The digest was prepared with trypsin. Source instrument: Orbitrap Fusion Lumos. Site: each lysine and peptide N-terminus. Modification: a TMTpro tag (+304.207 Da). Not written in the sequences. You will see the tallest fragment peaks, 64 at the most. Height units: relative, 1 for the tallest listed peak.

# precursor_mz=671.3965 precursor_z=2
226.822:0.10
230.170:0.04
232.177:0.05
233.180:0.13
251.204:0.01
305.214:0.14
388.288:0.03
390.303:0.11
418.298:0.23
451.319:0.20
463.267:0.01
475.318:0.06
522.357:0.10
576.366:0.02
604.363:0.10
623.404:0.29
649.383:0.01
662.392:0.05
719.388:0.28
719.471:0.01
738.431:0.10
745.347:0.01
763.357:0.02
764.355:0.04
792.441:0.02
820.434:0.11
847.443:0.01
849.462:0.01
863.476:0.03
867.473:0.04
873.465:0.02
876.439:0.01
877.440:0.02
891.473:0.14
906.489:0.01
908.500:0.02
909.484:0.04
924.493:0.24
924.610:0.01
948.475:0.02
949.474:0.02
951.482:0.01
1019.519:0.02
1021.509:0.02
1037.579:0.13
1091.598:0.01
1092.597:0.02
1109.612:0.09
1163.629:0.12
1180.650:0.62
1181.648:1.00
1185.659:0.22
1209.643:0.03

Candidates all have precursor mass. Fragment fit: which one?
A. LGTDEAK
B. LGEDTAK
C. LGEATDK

It's B: LGEDTAK.

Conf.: 99%
Assignments:
cleaved tag 305.21
a1+ 390.30
b1+ 418.30
y1+ 451.32
b2+ 475.32
y2+ 522.36
a3+ 576.37
b3+ 604.36
y3+ 623.40
precursor-H2O++ 662.39
b4+ 719.39
y4+ 738.43
a5+ 792.44
b5+ 820.43
y5-H2O+ 849.46
a6+ 863.48
y5+ 867.47
b6-H2O+ 873.47
b6+ 891.47
y6-H2O+ 906.49
y6+ 924.49